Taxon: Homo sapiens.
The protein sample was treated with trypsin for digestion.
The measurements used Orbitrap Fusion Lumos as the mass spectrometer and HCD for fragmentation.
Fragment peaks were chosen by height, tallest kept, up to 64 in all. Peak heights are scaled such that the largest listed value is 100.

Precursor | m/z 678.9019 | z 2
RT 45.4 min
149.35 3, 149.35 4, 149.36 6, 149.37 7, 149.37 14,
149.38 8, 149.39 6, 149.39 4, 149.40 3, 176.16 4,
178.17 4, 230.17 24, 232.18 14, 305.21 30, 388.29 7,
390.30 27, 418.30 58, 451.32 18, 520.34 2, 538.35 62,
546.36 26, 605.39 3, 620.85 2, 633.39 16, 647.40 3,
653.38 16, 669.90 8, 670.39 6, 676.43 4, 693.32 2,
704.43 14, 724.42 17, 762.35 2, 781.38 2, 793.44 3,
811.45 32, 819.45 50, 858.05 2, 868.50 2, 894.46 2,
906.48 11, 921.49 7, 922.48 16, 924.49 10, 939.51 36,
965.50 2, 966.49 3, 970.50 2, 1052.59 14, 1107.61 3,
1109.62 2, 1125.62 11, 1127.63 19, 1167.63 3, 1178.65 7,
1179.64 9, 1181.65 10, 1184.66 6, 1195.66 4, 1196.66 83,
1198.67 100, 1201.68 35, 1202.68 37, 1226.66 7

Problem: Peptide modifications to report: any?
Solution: Yes, report a TMTpro tag on the N-terminus and a TMTpro tag on K7.

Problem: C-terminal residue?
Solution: K = lysine.

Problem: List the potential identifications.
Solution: [TMTpro]-IQSADSK[TMTpro] 99%

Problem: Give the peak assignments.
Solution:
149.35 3 [?], 149.35 4 [?], 149.36 6 [?], 149.37 7 [?], 149.37 14 [?],
149.38 8 [?], 149.39 6 [?], 149.39 4 [?], 149.40 3 [?], 176.16 4 [?],
178.17 4 [?], 230.17 24 [?], 232.18 14 [?], 305.21 30 [cleaved tag], 388.29 7 [?],
390.30 27 [a1], 418.30 58 [b1], 451.32 18 [y1], 520.34 2 [y2-H2O], 538.35 62 [y2],
546.36 26 [b2], 605.39 3 [a3], 620.85 2 [?], 633.39 16 [b3], 647.40 3 [?],
653.38 16 [y3], 669.90 8 [prec-H2O++], 670.39 6 [prec-NH3++], 676.43 4 [a4], 693.32 2 [?],
704.43 14 [b4], 724.42 17 [y4], 762.35 2 [?], 781.38 2 [?], 793.44 3 [y5-H2O],
811.45 32 [y5], 819.45 50 [b5], 858.05 2 [?], 868.50 2 [?], 894.46 2 [?],
906.48 11 [b6], 921.49 7 [y6-H2O], 922.48 16 [y6-NH3], 924.49 10 [?], 939.51 36 [y6],
965.50 2 [?], 966.49 3 [?], 970.50 2 [?], 1052.59 14 [?], 1107.61 3 [?],
1109.62 2 [?], 1125.62 11 [?], 1127.63 19 [?], 1167.63 3 [?], 1178.65 7 [?],
1179.64 9 [?], 1181.65 10 [?], 1184.66 6 [?], 1195.66 4 [?], 1196.66 83 [?],
1198.67 100 [?], 1201.68 35 [?], 1202.68 37 [?], 1226.66 7 [?]

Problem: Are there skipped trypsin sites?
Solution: No missed cleavages.

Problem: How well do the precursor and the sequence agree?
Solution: We calculate m/z 678.9026, so the error is -1.0 ppm.

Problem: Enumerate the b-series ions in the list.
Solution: b1, b2, b3, b4, b5 and b6.